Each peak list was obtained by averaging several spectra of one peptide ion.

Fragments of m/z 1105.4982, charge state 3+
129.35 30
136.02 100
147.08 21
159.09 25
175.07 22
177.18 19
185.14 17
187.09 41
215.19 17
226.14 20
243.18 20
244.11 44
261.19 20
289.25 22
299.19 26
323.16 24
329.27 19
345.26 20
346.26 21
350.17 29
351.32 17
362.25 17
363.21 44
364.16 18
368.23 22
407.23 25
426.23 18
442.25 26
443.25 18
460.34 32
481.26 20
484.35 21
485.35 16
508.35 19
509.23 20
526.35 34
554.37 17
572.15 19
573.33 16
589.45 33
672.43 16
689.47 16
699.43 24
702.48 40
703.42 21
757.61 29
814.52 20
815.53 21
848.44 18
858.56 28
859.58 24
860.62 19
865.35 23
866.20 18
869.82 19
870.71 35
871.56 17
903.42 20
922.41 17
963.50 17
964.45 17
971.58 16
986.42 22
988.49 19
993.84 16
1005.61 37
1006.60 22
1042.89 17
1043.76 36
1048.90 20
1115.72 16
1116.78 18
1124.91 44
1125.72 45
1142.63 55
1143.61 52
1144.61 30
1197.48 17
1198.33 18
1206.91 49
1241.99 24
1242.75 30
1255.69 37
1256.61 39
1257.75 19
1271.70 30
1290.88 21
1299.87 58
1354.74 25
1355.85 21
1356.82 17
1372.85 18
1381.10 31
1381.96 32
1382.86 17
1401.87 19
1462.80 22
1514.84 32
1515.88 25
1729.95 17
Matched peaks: y1 (147.08), y3 (346.26), y4 (460.34), y5 (589.45), y6 (702.48), y8 (858.56), y9 (1005.61), y10 (1142.63), y11 (1271.70), y15 (1729.95), y15++ (865.35), y17++ (986.42), y18++ (1043.76), y19++ (1124.91), y20++ (1206.91), y22++ (1299.87), y23++ (1381.10), y24++ (1462.80), b2 (187.09), b3 (244.11), b5 (554.37), b8 (903.42), y3-NH3 (329.27), b3-H2O (226.14), b6-H2O (699.43), b23-H2O++ (1354.74), a2 (159.09), a4 (363.21), Imm-Y (136.02), y6 13C (703.42), y9 13C (1006.60)
Top hit: GEGFYYDAYYNELTLN[Deamidated]EEHFGVIENQAK
Confidence: likely, 75%
Also possible: GEGFYYDAYYN[Deamidated]ELTLNEEHFGVIENQAK - long shot, 25%
Too few site-determining ions to place the modification firmly.

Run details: Sample source (organism): Zea mays. The fragments were produced by HCD. The fragment scans are low resolution (about ±0.5 m/z).